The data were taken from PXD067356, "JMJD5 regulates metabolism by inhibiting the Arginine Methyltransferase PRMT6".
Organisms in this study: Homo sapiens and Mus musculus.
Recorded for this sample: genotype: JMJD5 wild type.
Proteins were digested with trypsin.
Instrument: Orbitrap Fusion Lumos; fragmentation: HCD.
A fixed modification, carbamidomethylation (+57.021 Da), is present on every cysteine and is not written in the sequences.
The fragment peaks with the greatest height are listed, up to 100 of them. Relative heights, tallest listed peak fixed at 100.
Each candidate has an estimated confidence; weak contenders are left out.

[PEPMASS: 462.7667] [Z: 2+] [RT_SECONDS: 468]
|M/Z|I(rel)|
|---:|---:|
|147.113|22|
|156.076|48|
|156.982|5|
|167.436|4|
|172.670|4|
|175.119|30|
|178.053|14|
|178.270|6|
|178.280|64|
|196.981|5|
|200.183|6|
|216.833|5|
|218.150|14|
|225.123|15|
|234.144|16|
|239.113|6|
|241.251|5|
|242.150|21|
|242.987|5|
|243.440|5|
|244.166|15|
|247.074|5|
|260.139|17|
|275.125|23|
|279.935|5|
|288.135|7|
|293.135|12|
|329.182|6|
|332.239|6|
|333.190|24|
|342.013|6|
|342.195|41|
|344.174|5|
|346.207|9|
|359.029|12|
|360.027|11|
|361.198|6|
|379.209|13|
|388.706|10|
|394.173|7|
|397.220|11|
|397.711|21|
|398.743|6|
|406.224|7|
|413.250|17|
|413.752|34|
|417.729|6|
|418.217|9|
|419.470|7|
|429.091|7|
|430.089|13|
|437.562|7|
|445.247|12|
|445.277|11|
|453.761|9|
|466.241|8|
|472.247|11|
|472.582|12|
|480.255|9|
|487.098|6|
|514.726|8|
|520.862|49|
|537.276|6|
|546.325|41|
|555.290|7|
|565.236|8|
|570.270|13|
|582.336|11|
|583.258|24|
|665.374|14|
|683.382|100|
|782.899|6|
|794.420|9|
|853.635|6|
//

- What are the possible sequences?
  LQHTVQAK
Estimated confidence: confident

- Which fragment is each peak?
  147.113 y1
218.150 y2
346.207 y3
445.277 y4
546.325 y5
683.382 y6
342.195 y6++
406.224 y7++
242.150 b2
379.209 b3
480.255 b4
329.182 y3-NH3
665.374 y6-H2O
333.190 y6-H2O++
794.420 y7-NH3
397.220 y7-H2O++
397.711 y7-NH3++
225.123 b2-NH3
361.198 b3-H2O
453.761 parent-H2O++
466.241 int(QHTV)

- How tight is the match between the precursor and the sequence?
  Compared with the calculated m/z (462.7667), the error amounts to 0.0 ppm.

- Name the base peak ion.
  Assignment for m/z 683.382: y6, i.e. the last 6 residues (HTVQAK), charge 1+.

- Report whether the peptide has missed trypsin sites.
  Zero missed sites.